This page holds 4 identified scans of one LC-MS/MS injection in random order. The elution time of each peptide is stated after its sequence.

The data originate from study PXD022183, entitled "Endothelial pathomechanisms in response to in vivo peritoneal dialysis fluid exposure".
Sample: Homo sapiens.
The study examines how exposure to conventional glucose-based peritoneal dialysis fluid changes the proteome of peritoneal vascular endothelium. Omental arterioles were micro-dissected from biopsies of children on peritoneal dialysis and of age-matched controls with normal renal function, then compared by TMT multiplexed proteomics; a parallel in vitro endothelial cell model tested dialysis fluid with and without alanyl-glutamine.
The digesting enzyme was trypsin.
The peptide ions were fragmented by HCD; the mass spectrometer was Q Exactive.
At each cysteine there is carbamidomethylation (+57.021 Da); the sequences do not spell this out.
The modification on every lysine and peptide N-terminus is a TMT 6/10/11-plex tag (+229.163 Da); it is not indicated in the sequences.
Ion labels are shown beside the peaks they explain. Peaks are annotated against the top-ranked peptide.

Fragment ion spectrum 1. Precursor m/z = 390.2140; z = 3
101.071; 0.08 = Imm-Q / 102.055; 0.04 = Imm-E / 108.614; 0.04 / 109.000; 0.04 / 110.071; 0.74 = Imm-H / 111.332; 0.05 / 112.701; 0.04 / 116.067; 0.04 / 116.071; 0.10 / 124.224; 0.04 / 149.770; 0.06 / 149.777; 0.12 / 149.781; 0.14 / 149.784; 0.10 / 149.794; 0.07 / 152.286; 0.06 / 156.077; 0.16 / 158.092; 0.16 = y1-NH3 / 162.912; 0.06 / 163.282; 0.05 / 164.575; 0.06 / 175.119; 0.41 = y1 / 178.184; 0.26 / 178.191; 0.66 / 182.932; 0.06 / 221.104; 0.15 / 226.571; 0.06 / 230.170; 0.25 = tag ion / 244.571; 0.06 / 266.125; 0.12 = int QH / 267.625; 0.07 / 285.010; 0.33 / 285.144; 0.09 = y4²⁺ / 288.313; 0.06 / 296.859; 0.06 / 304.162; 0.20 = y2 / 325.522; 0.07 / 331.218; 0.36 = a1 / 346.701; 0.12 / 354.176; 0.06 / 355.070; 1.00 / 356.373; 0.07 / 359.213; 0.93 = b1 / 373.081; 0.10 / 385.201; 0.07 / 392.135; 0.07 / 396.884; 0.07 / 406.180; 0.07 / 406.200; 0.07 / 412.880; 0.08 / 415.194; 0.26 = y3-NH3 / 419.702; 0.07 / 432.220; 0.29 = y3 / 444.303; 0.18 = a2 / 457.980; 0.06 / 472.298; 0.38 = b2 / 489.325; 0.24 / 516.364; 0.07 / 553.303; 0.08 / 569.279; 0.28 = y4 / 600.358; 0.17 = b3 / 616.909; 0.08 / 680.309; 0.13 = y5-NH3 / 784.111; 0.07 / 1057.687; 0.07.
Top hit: ELQHQER
Est. probability: 0.99
Recorded at 21.5 min

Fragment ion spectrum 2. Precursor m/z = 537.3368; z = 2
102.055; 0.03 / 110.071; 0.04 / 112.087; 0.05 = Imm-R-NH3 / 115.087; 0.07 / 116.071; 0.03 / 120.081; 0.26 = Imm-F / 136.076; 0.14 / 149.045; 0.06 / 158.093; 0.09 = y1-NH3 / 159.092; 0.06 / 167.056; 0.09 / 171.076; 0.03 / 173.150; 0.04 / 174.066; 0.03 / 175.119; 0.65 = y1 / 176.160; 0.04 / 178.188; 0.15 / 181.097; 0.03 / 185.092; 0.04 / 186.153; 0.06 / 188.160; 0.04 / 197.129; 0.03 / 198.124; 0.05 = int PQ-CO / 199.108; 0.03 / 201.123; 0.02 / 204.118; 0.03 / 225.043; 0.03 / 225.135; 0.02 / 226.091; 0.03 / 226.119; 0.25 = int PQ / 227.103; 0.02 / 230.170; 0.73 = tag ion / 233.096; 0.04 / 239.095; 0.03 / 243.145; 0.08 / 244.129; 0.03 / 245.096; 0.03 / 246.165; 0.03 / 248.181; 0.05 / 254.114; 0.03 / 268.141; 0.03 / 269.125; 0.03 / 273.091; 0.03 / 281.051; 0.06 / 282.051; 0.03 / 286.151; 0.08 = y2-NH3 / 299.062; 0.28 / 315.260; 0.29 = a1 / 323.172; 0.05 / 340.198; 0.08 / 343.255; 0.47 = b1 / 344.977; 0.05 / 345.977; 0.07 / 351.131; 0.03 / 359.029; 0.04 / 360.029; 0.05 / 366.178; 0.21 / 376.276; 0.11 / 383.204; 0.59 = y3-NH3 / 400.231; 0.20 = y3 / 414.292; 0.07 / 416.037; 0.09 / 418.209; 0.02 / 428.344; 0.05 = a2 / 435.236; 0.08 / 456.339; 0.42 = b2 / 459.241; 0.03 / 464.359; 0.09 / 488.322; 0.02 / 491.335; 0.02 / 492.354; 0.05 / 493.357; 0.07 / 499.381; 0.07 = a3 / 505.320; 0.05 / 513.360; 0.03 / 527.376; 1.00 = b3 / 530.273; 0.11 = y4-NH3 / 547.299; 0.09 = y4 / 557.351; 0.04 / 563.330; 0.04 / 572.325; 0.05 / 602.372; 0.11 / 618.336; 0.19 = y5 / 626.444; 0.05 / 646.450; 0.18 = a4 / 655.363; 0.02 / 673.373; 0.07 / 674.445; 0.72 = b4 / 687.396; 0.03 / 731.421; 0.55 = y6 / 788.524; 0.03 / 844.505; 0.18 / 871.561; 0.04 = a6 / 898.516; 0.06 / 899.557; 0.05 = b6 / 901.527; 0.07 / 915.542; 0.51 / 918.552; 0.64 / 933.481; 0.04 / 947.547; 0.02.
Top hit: ILAFPQR
Est. probability: 0.90
Recorded at 81.2 min

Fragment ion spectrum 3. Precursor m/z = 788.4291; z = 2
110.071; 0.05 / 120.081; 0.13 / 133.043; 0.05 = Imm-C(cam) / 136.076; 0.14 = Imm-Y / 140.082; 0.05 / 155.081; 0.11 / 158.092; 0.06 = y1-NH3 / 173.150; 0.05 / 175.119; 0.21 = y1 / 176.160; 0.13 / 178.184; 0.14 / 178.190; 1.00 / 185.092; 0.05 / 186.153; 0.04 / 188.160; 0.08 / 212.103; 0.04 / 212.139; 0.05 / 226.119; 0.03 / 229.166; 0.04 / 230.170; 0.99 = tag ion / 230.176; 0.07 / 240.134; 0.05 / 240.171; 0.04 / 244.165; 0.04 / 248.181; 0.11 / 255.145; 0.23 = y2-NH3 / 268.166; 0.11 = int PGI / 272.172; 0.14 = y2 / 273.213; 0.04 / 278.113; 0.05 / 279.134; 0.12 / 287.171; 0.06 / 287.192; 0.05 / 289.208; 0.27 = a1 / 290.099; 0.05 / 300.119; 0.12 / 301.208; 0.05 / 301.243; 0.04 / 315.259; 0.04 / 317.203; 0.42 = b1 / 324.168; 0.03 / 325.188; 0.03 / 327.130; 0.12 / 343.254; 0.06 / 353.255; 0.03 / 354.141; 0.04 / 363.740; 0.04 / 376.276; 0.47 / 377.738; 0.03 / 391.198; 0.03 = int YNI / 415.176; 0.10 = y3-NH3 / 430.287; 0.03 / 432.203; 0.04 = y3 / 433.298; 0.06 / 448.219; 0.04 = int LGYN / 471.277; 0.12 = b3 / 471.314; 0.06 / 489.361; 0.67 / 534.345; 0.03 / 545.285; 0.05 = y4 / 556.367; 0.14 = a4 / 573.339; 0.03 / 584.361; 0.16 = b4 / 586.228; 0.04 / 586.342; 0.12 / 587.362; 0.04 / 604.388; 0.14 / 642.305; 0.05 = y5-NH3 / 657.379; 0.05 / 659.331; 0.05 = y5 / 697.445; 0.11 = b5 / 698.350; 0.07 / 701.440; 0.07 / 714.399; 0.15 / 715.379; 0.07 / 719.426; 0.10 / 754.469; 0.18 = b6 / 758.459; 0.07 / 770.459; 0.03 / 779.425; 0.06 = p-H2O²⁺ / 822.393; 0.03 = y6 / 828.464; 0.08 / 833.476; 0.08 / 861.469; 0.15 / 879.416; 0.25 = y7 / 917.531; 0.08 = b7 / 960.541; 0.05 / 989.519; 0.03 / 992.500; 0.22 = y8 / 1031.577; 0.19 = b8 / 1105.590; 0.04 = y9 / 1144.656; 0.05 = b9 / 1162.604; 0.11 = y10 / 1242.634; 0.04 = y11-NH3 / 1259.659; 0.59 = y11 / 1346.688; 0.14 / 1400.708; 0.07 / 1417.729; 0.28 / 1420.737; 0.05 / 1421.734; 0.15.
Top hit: SPGILGYNICPR
Est. probability: 0.99
Recorded at 80.3 min

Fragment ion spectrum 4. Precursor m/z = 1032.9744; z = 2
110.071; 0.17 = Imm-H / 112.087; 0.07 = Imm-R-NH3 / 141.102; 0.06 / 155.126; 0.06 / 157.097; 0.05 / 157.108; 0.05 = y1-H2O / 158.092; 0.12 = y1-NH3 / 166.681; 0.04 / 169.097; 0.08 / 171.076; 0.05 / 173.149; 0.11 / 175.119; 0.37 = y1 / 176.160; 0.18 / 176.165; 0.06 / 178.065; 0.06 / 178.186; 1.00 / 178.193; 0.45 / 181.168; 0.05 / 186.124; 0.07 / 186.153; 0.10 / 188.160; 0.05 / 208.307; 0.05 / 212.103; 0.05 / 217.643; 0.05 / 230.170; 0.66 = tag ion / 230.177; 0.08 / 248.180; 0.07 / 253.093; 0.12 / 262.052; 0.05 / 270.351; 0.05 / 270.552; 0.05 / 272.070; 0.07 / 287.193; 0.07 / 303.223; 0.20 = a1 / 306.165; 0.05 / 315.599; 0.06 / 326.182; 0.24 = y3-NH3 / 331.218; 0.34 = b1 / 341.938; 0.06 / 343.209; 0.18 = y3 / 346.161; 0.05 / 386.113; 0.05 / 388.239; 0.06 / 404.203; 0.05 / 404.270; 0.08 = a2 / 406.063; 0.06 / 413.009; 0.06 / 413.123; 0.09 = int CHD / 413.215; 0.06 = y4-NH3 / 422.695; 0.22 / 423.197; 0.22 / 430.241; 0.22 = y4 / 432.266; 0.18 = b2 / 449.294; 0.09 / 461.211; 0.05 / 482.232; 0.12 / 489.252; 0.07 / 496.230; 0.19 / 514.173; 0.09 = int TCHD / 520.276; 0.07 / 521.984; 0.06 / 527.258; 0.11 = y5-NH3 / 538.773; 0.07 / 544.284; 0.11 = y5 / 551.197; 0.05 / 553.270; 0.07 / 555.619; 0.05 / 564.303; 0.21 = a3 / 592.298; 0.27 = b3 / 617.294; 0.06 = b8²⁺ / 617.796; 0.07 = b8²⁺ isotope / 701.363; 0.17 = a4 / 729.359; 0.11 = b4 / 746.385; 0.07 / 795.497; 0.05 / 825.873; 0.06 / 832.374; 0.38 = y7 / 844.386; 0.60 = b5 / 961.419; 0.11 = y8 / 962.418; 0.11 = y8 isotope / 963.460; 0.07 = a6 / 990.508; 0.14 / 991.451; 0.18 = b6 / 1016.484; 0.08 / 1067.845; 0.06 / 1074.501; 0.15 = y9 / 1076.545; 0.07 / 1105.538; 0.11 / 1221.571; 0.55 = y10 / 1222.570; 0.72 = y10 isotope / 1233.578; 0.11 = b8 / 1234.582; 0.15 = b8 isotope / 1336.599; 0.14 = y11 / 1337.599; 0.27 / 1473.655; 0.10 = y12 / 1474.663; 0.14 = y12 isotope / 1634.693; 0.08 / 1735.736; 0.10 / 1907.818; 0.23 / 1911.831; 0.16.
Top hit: TTCHDFLECQNSPAR
Est. probability: 0.99
Recorded at 49.9 min